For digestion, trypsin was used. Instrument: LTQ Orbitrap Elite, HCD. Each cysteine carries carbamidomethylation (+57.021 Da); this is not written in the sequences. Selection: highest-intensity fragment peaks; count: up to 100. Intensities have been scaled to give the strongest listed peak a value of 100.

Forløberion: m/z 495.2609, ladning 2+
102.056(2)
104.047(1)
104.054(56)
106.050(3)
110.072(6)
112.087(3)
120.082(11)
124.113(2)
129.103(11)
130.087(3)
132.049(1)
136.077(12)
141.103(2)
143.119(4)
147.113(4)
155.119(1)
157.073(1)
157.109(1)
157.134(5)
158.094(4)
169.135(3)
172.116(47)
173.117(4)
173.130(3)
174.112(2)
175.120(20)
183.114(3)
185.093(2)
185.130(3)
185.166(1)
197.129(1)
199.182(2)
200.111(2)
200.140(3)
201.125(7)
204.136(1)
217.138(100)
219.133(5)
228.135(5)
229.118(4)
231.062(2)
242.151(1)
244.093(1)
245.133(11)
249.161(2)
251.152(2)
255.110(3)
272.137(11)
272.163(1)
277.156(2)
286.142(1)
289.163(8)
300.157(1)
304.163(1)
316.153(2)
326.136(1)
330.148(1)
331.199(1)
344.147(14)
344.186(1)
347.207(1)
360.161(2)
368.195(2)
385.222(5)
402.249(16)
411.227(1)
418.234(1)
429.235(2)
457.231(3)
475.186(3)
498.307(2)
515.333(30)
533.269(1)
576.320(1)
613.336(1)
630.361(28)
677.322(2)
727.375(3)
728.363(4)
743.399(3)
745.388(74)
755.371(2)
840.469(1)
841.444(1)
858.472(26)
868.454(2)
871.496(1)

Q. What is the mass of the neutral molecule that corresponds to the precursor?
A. Mass (neutral) 988.507 Da, computed as (m/z − 1.00728) × 2.

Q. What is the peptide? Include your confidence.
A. MLDDIINR
ID confidence: 99%

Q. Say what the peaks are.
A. 104.05 is immonium M, 112.09 is immonium R-NH3, 157.11 is y1-H2O, 158.09 is y1-NH3, 175.12 is y1, 200.14 is internal-IN-CO, 201.13 is internal-LD-CO, 217.14 is a2, 228.14 is internal-IN, 229.12 is internal-LD, 231.06 is internal-DD, 245.13 is b2, 272.14 is y2-NH3, 289.16 is y2, 344.15 is internal-LDD, 360.16 is b3, 385.22 is y3-NH3, 402.25 is y3, 457.23 is internal-LDDI, 475.19 is b4, 498.31 is y4-NH3, 515.33 is y4, 613.34 is y5-NH3, 630.36 is y5, 727.38 is y6-H2O, 728.36 is y6-NH3, 745.39 is y6, 840.47 is y7-H2O, 841.44 is y7-NH3, 858.47 is y7

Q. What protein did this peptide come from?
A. Ribosomal protein L17 family protein (FOB64_004101, A0A8H6F2V3), residues 92 to 99.